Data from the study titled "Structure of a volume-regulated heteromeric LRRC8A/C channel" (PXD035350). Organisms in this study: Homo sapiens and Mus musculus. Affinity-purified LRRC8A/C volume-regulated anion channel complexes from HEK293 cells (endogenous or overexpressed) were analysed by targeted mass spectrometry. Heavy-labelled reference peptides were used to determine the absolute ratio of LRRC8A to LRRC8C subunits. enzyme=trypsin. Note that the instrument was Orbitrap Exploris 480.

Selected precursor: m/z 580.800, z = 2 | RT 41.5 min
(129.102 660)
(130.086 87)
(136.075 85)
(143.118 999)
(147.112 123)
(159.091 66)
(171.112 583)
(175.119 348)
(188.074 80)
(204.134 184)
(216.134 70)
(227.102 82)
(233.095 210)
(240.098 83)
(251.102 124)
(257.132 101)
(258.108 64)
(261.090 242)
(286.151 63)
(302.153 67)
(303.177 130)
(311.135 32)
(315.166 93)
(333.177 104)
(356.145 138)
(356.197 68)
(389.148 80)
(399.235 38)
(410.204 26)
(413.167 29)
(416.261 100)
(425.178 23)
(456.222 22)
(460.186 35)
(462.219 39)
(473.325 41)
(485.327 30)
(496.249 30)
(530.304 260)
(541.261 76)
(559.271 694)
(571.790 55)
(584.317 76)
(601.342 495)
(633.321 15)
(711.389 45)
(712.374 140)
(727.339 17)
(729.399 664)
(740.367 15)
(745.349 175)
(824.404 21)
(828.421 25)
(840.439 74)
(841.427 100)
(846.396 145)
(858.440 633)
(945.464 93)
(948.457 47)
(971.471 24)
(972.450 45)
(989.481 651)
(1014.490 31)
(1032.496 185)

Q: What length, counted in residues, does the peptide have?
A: It contains 10 residues.

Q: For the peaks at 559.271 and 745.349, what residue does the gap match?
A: With a residue mass of 186.079, tryptophan (W) matches the gap of 186.078.

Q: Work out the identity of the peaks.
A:
y(1) +K 147.112
y(2) +G 204.134
y(3) +E 333.177
y(4) +E 462.219
y(5) +P 559.271
y(6) +W 745.349
y(7) +T 846.396
y(8) +V 945.464
y(9) +S 1032.496
b(2) +KS 216.134
b(7) 828.421
b(9) +EG 1014.490
y(1)-H2O 129.102
y(1)-NH3 130.086
y(3)-H2O 315.166
y(5)-H2O 541.261
y(6)-H2O 727.339
b(5)-H2O 584.317
precursor-H2O(2+) 571.790
int PEE 356.145
int PEEG 413.167
immonium W 159.091

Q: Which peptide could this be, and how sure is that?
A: KSVTWPEEGK
Reliability: firm, 99%
Probably co-isolated: AVMEQANLQR/2 at m/z 580.30, with b(2) 171.112, y(1) 175.119, b(3) 302.153, y(2) 303.177, y(3) 416.261, y(4) 530.304, y(5) 601.342, y(6) 729.399, y(7) 858.440, y(8) 989.481